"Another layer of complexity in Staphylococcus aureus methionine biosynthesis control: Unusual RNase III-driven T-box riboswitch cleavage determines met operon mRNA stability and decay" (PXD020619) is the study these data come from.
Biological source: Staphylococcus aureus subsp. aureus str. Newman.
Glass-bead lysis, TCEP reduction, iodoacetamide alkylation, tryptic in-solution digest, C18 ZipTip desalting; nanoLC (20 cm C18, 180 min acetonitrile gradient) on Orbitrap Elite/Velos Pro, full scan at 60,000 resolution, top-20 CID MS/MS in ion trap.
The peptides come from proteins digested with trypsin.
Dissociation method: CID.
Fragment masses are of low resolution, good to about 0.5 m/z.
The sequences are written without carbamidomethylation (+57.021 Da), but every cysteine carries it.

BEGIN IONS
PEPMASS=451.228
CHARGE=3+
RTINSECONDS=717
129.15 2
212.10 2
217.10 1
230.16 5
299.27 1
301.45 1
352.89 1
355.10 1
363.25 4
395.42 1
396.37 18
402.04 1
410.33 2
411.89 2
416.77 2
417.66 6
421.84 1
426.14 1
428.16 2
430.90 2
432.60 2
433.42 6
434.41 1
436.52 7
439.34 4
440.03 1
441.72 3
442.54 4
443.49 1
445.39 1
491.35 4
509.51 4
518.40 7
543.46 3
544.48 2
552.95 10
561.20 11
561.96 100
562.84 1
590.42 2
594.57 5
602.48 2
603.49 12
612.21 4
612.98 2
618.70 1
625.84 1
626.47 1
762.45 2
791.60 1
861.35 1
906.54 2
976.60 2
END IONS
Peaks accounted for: [(129.15, "y1-H2O"), (212.10, "b2-H2O"), (230.16, "b2"), (363.25, "y3"), (396.37, "y7 2+"), (417.66, "y11 3+"), (491.35, "y4"), (509.51, "y9-H2O 2+"), (518.40, "y9 2+"), (552.95, "y10-H2O 2+"), (561.20, "b5"), (561.96, "y10 2+"), (594.57, "b11-H2O 2+"), (603.49, "b11 2+"), (906.54, "y8")]
Suggested sequence: TKSEDSNVKTDK
Reliability: 0.99
Matched intensity: 72%; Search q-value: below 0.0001; From protein: Uncharacterized protein (NWMN_0677, A0A0H3K7H0); Location: 37-48; Precursor neutral mass: 1350.662 Da; Order taken from the database: S6-V8, T10-D11